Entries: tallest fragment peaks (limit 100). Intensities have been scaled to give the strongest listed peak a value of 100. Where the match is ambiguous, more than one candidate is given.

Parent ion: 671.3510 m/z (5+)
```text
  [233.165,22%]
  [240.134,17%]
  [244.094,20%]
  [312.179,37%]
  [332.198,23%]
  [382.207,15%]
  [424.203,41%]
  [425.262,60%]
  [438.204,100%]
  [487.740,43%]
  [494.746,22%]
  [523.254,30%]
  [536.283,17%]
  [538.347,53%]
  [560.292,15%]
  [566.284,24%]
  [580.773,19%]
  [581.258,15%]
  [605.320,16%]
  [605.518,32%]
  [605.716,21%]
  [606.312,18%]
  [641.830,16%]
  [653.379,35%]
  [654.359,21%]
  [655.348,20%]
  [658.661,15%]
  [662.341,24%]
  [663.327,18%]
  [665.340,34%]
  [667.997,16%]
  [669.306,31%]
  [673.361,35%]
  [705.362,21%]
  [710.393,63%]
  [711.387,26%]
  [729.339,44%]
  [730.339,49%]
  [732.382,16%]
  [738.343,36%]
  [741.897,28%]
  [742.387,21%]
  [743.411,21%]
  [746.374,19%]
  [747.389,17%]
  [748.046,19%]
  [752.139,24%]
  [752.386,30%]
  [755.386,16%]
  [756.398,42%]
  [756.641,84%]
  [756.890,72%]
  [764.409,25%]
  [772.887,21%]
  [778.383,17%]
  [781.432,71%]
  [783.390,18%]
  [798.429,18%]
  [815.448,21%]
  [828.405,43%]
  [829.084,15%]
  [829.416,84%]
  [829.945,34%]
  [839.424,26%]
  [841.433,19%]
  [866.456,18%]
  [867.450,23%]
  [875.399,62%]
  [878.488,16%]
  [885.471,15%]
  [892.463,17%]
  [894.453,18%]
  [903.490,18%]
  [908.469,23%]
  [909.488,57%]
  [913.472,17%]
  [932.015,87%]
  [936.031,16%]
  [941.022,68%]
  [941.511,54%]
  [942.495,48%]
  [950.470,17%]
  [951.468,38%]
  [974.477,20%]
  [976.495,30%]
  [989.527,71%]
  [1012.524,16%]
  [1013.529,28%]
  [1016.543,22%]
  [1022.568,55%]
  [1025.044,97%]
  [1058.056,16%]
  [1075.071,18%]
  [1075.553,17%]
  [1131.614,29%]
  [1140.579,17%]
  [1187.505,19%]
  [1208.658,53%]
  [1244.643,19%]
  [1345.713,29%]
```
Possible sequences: {"AFLPTSHLSDHVANGPLLHHWLQAGDILHR": "90%"}
Precursor mass error: -5.7 ppm
Explained intensity: 29%
Cleavages seen: 16 of 29
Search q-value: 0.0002
Source protein: Protein RRP5 homolog (PDCD11, Q14690)
Position in protein: 662-691
Taxon: Homo sapiens
Neutral mass: 3351.719 Da
Residues whose order the peaks leave open: A1-L3, P4-L8, S9-N14, P16-L17, H29-R30
Fragment matches: 932.015: y16++ | 829.416: y22+++ | 781.432: y7 | 710.393: y6 | 425.262: y3 | 909.488: y8 | 1022.568: y9 | 1208.658: y10 | 538.347: y4 | 312.179: y2 | 653.379: y5 | 673.361: y11++ | 1345.713: y11 | 741.897: y12++ | 764.409: y7-NH3 | 332.198: b3 | 244.094: int AGD | 798.429: y13++ | 903.490: y15++ | 536.283: int PTSHL | 892.463: y8-NH3 | 382.207: y7-H2O++

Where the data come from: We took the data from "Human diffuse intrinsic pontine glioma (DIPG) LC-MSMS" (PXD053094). The biological material was derived from Homo sapiens. The study examines how H3.3K27M oncohistones drive CREB5/ID1 expression to sustain stem-like states in diffuse intrinsic pontine glioma cells, and how CREB5 cooperates with BRG1. Flag-tag immunoprecipitation coupled with mass spectrometry was used to identify interaction partners of a Flag-tagged bait, compared with an empty-vector control. The proteins underwent trypsin digestion. Which instrument and fragmentation? Q Exactive HF and HCD.